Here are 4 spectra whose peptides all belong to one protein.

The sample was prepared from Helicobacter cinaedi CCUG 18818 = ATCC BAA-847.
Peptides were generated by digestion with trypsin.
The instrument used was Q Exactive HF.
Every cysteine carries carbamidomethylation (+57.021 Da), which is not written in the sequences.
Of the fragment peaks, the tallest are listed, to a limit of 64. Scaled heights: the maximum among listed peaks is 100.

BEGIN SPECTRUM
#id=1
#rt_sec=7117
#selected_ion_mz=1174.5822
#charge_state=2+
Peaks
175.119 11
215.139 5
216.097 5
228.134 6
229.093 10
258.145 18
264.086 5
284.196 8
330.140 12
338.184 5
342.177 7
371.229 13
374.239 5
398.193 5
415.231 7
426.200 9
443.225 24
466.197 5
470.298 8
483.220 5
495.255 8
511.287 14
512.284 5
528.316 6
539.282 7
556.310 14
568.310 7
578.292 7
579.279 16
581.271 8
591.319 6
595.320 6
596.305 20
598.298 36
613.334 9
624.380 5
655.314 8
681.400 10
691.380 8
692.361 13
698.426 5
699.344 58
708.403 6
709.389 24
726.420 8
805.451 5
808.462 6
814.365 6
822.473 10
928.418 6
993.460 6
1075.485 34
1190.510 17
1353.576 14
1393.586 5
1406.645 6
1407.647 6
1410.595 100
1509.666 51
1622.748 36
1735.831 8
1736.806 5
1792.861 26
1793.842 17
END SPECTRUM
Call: ITNNLGLLVGYDFNDTPYYR, secure, 99%
Marked peaks: 1410.595 y11, 699.344 y5, 1509.666 y12, 598.298 y4, 1622.748 y13, 1075.485 y8, 1792.861 y15, 443.225 b4, 709.389 b7-NH3, 596.305 b6-NH3, 1190.510 y9, 1353.576 y10, 556.310 b5, 330.140 internal TNN, 175.119 y1, 229.093 internal NN, 822.473 b8-NH3, 426.200 b4-NH3, 613.334 b6, 726.420 b7, 581.271 y4-NH3, 284.196 internal LGL, 1735.831 y14, 342.177 internal NNL, 539.282 b5-NH3, 415.231 a4, 228.134 internal NL, 528.316 a5, 928.418 y7, 708.403 b7-H2O, 595.320 b6-H2O, 215.139 b2, 216.097 internal TN, 338.184 y2

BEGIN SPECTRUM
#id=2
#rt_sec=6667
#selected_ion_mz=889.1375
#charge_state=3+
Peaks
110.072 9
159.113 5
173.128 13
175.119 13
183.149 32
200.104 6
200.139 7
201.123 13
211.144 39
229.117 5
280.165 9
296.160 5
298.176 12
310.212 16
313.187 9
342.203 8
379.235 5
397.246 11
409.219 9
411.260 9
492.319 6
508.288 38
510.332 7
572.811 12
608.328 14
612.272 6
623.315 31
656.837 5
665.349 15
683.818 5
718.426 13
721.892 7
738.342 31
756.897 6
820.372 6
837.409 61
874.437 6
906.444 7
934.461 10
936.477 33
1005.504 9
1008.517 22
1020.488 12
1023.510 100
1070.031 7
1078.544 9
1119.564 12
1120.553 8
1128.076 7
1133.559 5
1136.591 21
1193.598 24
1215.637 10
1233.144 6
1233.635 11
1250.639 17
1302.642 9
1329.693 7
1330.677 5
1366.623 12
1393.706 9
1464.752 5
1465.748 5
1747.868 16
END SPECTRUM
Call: LSPLVSIAHPTNNANISVVDDSFVR, secure, 99%
Marked peaks: 1023.510 y9, 837.409 y7, 211.144 internal PL, 508.288 y4, 936.477 y8, 183.149 internal PL-CO, 623.315 y5, 738.342 y6, 1136.591 y10, 1250.639 y11, 1747.868 y16, 310.212 internal PLV, 201.123 b2, 175.119 y1, 173.128 a2, 298.176 b3, 1119.564 y10-NH3, 1233.635 y23(2+) iso1, 397.246 internal SPLV, 1005.504 y9-H2O, 110.072 Imm-H, 1078.544 y20(2+), 409.219 internal SIAH, 280.165 b3-H2O, 411.260 b4, 1070.031 y20-NH3(2+), 510.332 b5, 1128.076 y21(2+), 492.319 b5-H2O, 756.897 b15-NH3(2+), 1233.144 y23(2+), 612.272 internal PTNNAN, 874.437 y16(2+)

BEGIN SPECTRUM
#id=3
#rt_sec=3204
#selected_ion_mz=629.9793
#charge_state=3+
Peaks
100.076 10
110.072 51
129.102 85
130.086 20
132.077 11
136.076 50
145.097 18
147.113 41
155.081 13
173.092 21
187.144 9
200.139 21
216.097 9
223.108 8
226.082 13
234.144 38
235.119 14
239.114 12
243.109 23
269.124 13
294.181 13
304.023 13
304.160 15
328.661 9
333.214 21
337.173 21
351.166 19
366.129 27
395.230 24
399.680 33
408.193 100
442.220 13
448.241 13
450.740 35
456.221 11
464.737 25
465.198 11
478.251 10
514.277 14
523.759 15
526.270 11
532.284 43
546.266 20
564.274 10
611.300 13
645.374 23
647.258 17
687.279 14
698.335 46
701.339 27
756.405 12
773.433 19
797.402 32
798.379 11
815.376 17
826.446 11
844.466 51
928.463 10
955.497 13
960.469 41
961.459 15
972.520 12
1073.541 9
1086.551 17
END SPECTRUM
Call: KGYNTHNIYVSYDVSK, secure, 99%
Marked peaks: 408.193 b7(2+), 129.102 y1-H2O, 110.072 Imm-H, 136.076 Imm-Y, 698.335 y6, 960.469 y8, 147.113 y1, 234.144 y2, 399.680 b7-NH3(2+), 797.402 y7, 701.339 b6, 366.129 internal SYD, 464.737 b8(2+), 333.214 y3, 546.266 b9(2+), 130.086 y1-NH3, 351.166 b6(2+), 815.376 b7, 448.241 y4, 611.300 y5, 239.114 internal TH, 456.221 b8-NH3(2+), 465.198 internal VSYD, 928.463 b8, 564.274 b5, 1073.541 y9, 216.097 internal NT

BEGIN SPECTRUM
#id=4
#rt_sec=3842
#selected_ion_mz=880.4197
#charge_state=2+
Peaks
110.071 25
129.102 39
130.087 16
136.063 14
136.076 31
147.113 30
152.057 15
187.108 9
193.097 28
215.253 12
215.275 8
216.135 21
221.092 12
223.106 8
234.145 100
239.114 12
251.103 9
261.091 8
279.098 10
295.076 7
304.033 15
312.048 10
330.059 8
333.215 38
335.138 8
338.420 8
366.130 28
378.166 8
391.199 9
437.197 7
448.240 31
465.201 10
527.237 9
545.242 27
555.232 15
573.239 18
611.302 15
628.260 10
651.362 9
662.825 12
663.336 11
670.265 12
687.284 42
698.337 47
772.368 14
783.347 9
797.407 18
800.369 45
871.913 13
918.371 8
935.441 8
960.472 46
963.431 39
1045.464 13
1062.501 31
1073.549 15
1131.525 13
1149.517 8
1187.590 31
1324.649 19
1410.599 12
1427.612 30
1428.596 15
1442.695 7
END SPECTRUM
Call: GYNTHNIYVSYDVSK, secure, 99%
Marked peaks: 234.145 y2, 698.337 y6, 960.472 y8, 800.369 b7, 687.284 b6, 129.102 y1-H2O, 963.431 b8, 333.215 y3, 1062.501 b9, 448.240 y4, 1187.590 y10, 136.076 Imm-Y, 1427.612 b12, 147.113 y1, 366.130 internal SYD, 193.097 a2, 545.242 a5, 110.071 Imm-H, 216.135 y2-H2O, 1324.649 y11, 797.407 y7, 573.239 b5, 130.087 y1-NH3, 555.232 b5-H2O, 1073.549 y9, 611.302 y5, 772.368 a7, 871.913 p-NH3(2+), 1131.525 b10-H2O, 1045.464 b9-NH3, 662.825 y11(2+), 670.265 b6-NH3, 221.092 b2, 239.114 internal TH, 1410.599 b12-NH3, 279.098 internal YD, 465.201 internal VSYD, 783.347 b7-NH3, 391.199 internal NIY, 187.108 internal VS, 251.103 internal SY, 1149.517 b10, 223.106 internal SY-CO, 335.138 b3, 935.441 a8, 378.166 internal YDV

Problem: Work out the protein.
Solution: TonB-dependent receptor (HCBAA847_1016, A0AAI8MMY8).

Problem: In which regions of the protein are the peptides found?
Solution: LSPLVSIAHPTNNANISVVDDSFVR (56-80), ITNNLGLLVGYDFNDTPYYR (210-229), KGYNTHNIYVSYDVSK (643-658), GYNTHNIYVSYDVSK (644-658).

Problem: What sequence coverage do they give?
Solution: A total of 61 of 708 residues (9%).